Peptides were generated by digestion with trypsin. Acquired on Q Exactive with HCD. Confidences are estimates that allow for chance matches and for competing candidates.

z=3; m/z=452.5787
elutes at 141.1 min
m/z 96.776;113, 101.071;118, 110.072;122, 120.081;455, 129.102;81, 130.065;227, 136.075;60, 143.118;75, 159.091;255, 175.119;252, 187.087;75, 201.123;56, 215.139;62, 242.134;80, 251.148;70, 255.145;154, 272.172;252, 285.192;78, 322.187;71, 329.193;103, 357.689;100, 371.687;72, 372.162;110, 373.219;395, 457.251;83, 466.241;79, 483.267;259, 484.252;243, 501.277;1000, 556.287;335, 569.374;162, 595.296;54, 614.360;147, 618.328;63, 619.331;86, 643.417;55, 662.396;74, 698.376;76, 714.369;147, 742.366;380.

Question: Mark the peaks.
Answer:
- 175.119: y1 +R
- 272.172: y2 +P
- 373.219: y3 +T
- 501.277: y4 +Q
- 614.360: y5 +I
- 372.162: b3 +FSH
- 556.287: b5 +LA
- 742.366: b6 +W
- 371.687: b6^2
- 255.145: y2-17
- 483.267: y4-18
- 484.252: y4-17
- 242.134: y4-18^2
- 714.369: a6
- 251.148: internal HL
- 322.187: internal HLA
- 101.071: imm(Q)
- 110.072: imm(H)
- 120.081: imm(F)
- 159.091: imm(W)

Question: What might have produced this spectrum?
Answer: FSHLAWIQTPR (0.99)

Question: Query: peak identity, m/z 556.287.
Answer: The peak at m/z 556.287 is the ion b5, which here means the first 5 residues (FSHLA), charge 1+.